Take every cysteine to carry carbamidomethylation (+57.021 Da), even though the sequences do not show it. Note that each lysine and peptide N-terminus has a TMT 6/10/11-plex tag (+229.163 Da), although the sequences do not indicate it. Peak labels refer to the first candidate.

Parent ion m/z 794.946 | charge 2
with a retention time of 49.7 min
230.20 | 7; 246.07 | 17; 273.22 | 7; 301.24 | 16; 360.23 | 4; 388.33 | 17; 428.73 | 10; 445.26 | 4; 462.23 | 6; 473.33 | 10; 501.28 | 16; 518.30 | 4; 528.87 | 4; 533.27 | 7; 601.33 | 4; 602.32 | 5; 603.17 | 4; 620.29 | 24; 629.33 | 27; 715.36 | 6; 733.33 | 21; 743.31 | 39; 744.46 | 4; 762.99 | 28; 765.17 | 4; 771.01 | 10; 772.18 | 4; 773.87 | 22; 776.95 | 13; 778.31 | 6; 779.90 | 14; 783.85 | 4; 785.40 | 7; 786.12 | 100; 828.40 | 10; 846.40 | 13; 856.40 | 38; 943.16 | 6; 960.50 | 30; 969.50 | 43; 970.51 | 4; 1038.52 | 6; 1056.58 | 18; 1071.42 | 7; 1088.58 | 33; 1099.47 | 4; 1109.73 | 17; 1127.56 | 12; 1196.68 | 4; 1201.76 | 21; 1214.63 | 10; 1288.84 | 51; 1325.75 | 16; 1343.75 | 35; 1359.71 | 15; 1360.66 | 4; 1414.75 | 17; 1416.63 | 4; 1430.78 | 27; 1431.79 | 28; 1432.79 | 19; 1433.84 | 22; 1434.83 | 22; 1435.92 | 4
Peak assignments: y2 at 246.07; y4 at 462.23; y5 at 533.27; y6 at 620.29; y7 at 733.33; y8 at 846.40; y9 at 960.50; y10 at 1088.58; y11 at 1201.76; y12 at 1288.84; b1 at 301.24; b2 at 388.33; b3 at 501.28; b4 at 629.33; b5 at 743.31; b6 at 856.40; b7 at 969.50; b8 at 1056.58; b9 at 1127.56; b10 at 1214.63; b11 at 1343.75; b12 at 1414.75; y4-17 at 445.26; y6-18 at 602.32; y8-18 at 828.40; y10-17 at 1071.42; b8-18 at 1038.52; b10-18 at 1196.68; b11-18 at 1325.75; a1 at 273.22; a2 at 360.23; a3 at 473.33; precursor-18^2 at 786.12; b5 isotope at 744.46; b7 isotope at 970.51
First choice: ASLQNLLSASQ[Deamidated]AR [confident]
PTMs: deamidation on Q11 | Protein: Fumarylacetoacetase (Fah, P35505) | Protein positions: 83-95 | Protein's organism: Mus musculus

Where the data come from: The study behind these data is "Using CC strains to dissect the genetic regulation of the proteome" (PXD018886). organism=Mus musculus. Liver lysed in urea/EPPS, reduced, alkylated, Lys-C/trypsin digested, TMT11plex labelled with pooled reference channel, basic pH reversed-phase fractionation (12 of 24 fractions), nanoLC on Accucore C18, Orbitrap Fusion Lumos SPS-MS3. For digestion, trypsin was used. Fragmentation was carried out by CID, with Orbitrap Fusion Lumos as the instrument. Fragments were measured at unit resolution, so match them within 0.5 m/z.